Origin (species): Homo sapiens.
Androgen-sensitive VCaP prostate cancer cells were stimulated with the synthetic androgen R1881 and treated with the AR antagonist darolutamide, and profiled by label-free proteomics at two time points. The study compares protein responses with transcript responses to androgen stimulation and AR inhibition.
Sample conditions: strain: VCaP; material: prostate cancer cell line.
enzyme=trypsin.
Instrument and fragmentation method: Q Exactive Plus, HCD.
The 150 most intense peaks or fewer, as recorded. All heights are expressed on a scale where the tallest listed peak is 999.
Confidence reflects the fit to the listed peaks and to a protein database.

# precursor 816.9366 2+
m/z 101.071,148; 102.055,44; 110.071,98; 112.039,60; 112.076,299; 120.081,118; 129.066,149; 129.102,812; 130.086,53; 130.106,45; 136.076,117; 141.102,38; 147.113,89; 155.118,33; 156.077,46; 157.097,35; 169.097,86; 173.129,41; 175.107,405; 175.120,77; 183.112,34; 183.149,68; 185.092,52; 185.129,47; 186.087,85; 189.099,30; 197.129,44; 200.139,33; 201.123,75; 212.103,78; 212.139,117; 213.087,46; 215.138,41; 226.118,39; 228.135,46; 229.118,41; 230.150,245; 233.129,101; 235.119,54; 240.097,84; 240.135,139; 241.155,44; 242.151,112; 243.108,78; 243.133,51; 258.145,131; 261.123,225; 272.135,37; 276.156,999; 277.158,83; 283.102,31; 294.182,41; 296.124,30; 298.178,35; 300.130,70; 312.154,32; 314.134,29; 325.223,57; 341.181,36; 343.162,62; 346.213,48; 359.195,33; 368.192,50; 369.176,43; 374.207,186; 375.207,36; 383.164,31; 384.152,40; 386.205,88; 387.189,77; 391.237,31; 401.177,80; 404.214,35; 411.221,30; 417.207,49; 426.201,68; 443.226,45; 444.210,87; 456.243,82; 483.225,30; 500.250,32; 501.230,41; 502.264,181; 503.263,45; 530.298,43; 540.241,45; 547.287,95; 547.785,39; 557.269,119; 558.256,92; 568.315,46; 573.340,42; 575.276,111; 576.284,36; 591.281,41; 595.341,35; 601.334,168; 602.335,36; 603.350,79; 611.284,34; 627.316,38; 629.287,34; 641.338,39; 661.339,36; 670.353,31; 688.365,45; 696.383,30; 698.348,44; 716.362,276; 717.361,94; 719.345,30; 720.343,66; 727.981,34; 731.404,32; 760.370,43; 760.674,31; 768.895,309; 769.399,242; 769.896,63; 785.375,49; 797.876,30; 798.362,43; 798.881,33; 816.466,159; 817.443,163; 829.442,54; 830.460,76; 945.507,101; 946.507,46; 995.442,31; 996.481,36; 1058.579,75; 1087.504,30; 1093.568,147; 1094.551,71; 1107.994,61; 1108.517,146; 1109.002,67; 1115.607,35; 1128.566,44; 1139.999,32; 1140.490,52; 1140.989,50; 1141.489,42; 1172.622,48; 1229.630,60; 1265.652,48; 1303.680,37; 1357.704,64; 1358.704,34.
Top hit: TKPYIQVDIGGGQT[Formyl]K
Est. probability: 70%
Not ruled out: TKPYIQVDIGGGQTK[Formyl] (confidence 20%)
Same sequence; the site is what is uncertain.
Source protein: Endoplasmic reticulum chaperone BiP (HSPA5, P11021)
Position in protein: 124-138
Protein's organism: Homo sapiens
Peak identities for the leading candidate:
Q immonium: 101.07
y1-H2O: 129.10
y1-NH3: 130.09
y1-H2O 13C: 130.11
Y immonium: 136.08
y1: 147.11
b2-H2O: 212.14
int. IGG: 228.14
b2: 230.15
int. GGQ: 243.11
y2-H2O: 258.15
y2: 276.16
y2 13C: 277.16
int. GGGQ: 300.13
int. QVD: 343.16
int. PYI: 374.21
int. PYI 13C: 375.21
y3-H2O: 386.21
y3-NH3: 387.19
y3: 404.21
y4-H2O: 443.23
y4-NH3: 444.21
int. IQVD: 456.24
y5-H2O: 500.25
y5-NH3: 501.23
int. PYIQ: 502.26
int. PYIQ 13C: 503.26
y6-H2O: 557.27
y6-NH3: 558.26
y6: 575.28
y6 13C: 576.28
int. PYIQV: 601.33
int. PYIQV 13C: 602.34
b5: 603.35
y7-H2O: 670.35
y7: 688.37
int. PYIQVD: 716.36
int. PYIQVD 13C: 717.36
b6: 731.40
y8-H2O: 785.38
b8: 945.51
b8 13C: 946.51
b9: 1058.58
b10: 1115.61
b11: 1172.62
b12: 1229.63
b13: 1357.70
b13 13C: 1358.70